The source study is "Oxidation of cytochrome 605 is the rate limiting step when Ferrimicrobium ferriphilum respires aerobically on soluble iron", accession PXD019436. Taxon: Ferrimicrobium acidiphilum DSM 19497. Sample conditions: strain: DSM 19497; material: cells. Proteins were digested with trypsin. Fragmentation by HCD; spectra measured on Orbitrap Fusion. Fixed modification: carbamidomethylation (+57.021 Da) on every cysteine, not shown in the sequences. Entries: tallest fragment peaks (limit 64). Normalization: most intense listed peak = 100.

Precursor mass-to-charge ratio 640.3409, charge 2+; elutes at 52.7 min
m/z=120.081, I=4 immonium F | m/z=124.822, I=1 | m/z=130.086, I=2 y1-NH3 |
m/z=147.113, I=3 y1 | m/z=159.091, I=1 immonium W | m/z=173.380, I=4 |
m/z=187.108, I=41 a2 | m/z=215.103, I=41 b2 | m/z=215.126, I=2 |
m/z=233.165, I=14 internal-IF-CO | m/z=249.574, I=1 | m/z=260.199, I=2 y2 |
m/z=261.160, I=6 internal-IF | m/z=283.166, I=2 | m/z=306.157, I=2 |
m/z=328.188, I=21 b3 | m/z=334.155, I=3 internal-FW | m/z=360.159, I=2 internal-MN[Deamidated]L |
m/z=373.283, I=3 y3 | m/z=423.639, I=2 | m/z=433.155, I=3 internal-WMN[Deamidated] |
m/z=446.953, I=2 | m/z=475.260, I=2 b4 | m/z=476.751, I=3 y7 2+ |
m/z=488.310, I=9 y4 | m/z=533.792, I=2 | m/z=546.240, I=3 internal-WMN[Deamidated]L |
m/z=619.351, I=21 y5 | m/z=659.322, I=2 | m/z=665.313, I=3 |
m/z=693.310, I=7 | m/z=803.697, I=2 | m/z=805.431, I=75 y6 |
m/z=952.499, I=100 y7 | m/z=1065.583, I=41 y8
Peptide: DVIFWMN[Deamidated]LLK [high]
Modified residues: deamidation on N7; Molecular formula: C62H94N12O15S; Monoisotopic mass: 1278.6682 Da; Mass error: -0.8 ppm; Share of listed intensity explained: 93%; Bond coverage: 8 of 9; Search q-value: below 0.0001; Observed mass: 1278.667 Da